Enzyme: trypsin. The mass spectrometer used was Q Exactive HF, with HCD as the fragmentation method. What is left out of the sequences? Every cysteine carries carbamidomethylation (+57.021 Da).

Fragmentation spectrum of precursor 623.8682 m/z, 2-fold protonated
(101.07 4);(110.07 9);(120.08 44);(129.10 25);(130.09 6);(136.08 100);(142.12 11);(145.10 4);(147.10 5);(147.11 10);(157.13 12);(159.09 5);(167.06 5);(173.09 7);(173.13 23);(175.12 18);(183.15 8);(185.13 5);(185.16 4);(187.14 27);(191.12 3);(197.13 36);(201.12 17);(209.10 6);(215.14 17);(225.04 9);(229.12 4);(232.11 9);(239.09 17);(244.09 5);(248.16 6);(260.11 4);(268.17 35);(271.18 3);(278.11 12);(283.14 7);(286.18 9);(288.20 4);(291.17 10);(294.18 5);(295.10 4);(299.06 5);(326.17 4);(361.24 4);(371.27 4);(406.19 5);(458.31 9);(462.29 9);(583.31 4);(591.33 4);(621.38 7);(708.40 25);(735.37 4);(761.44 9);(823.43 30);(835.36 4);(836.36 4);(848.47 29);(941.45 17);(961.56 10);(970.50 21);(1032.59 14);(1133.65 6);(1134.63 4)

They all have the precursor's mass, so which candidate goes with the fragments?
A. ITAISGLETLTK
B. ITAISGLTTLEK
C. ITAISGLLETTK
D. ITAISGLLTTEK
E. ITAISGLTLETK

A, ITAISGLETLTK.

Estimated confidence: 99%
Fragment ions: [(197.13, "b2-H2O"), (268.17, "b3-H2O"), (848.47, "y8"), (187.14, "a2"), (129.10, "y1-H2O"), (215.14, "b2"), (1032.59, "y10"), (147.11, "y1"), (961.56, "y9"), (761.44, "y7"), (462.29, "y4"), (286.18, "b3"), (1133.65, "y11"), (248.16, "y2"), (130.09, "y1-NH3"), (361.24, "y3"), (591.33, "y5")]
Looks chimeric with: GGYFDSYGIIR (2+), giving y1 175.12, b3 278.11, y2 288.20, y4 458.31, y5 621.38, y6 708.40, y7 823.43, y8 970.50